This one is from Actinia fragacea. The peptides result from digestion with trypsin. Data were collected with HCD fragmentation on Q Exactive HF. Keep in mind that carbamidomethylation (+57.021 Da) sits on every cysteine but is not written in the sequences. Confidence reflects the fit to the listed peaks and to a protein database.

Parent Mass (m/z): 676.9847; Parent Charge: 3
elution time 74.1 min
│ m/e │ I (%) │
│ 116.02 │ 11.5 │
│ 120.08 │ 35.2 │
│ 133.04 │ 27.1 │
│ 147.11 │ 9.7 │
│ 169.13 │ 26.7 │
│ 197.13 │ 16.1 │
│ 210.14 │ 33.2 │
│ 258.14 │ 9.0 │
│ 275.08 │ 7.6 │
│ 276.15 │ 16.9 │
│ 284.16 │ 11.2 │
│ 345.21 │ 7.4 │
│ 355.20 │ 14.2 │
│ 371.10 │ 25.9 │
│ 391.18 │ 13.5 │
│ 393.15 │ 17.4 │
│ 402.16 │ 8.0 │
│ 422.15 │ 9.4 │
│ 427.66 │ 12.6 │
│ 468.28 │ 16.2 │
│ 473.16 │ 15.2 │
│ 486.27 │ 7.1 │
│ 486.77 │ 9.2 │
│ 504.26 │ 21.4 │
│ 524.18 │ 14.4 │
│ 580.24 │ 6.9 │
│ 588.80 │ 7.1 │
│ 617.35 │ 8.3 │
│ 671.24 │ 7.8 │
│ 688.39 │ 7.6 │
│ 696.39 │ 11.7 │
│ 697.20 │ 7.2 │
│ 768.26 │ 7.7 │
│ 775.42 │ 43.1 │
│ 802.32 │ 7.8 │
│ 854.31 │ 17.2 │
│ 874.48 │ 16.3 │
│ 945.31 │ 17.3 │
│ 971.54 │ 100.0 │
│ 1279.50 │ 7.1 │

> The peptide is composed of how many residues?
Its length is 17 residues.

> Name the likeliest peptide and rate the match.
FTDCFNCLPVSAILDEK 99%

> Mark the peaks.
imm. F = 120.08, imm. C(cam) = 133.04, y1 = 147.11, internal-PV-CO = 169.13, internal-PV = 197.13, y2-H2O = 258.14, internal-NC = 275.08, y2 = 276.15, internal-PVS = 284.16, internal-PVSA = 355.20, y3 = 391.18, internal-CFN = 422.15, internal-PVSAI = 468.28, y9++ = 486.27, y4 = 504.26, b4 = 524.18, y5 = 617.35, b5 = 671.24, y6 = 688.39, b6-NH3 = 768.26, y7 = 775.42, y8 = 874.48, b7 = 945.31, y9 = 971.54

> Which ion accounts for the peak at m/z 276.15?
The signal at m/z 276.15 is annotated y2: the last 2 residues (EK), charge 1+.